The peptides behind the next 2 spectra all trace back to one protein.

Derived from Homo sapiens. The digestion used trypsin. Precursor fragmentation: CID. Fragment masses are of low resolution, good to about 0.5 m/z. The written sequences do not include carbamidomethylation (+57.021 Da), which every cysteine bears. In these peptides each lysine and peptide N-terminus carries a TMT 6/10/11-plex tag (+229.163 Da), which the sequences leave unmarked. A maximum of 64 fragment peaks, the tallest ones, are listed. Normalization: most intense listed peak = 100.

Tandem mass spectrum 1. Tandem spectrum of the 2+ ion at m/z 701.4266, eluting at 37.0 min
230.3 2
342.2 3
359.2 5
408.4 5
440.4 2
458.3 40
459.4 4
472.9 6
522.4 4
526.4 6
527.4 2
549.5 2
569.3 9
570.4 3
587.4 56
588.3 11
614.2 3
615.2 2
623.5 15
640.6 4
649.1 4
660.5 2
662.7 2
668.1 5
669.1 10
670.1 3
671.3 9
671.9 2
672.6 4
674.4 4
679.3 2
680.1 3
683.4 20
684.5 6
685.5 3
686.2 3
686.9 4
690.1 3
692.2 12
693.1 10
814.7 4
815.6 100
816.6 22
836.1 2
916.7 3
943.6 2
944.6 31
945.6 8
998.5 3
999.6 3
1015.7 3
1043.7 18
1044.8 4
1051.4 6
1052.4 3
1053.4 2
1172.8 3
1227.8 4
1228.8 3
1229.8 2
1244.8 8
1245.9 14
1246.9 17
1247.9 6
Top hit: KIDEVPSR
Chance of being right: 90%
Close rivals: none found
Annotated peaks: 815.6 is b3 or y7, 587.4 is y5, 458.3 is y4, 944.6 is b4, 683.4 is b2-NH3, 1043.7 is b5, 692.2 is precursor-H2O++, 588.3 is y5 iso1, 569.3 is y5-H2O, 945.6 is b4 iso1, 359.2 is y3, 672.6 is a2, 1044.8 is b5 iso1, 1227.8 is b7, 459.4 is y4 iso1, 1015.7 is a5, 1228.8 is b7 iso1, 440.4 is y4-H2O

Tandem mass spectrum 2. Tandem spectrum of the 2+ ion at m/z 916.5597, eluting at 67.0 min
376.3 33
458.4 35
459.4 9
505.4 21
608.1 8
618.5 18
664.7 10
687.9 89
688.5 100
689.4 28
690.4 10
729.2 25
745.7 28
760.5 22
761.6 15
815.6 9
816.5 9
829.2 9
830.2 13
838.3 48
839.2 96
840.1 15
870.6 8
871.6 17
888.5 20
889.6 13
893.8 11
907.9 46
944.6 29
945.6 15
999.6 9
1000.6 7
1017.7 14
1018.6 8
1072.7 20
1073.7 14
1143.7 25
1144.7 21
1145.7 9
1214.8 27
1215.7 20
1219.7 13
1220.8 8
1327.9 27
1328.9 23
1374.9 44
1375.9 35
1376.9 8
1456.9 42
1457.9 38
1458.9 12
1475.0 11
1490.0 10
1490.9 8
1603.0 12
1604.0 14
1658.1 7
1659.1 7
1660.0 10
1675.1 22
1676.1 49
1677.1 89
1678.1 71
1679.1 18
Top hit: LDKEQAALEK
Chance of being right: 99%
Close rivals: none found
Annotated peaks: 687.9 is y8++, 907.9 is precursor-H2O++, 1374.9 is y8, 1456.9 is b9, 1457.9 is b9 iso1, 1375.9 is y8 iso1, 458.4 is b2, 376.3 is y1, 944.6 is b4, 745.7 is y9++, 1327.9 is b8, 1214.8 is b7, 1143.7 is b6, 729.2 is b9++, 1328.9 is b8 iso1, 760.5 is y5, 505.4 is y2, 1144.7 is b6 iso1, 1072.7 is b5, 888.5 is y6, 1215.7 is b7 iso1, 618.5 is y3, 871.6 is y6-NH3, 945.6 is b4 iso1, 1073.7 is b5 iso1, 1017.7 is y7, 889.6 is y6 iso1, 664.7 is b8++, 1490.0 is y9, 815.6 is b3, 999.6 is y7-H2O, 459.4 is b2 iso1, 1018.6 is y7 iso1, 608.1 is b7++, 870.6 is y6-H2O, 1490.9 is y9 iso1

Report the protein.
Coiled-coil domain-containing protein 93 (CCDC93, Q567U6).

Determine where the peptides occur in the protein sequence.
LDKEQAALEK (364-373), KIDEVPSR (484-491).

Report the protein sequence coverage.
18/631 residues (3%).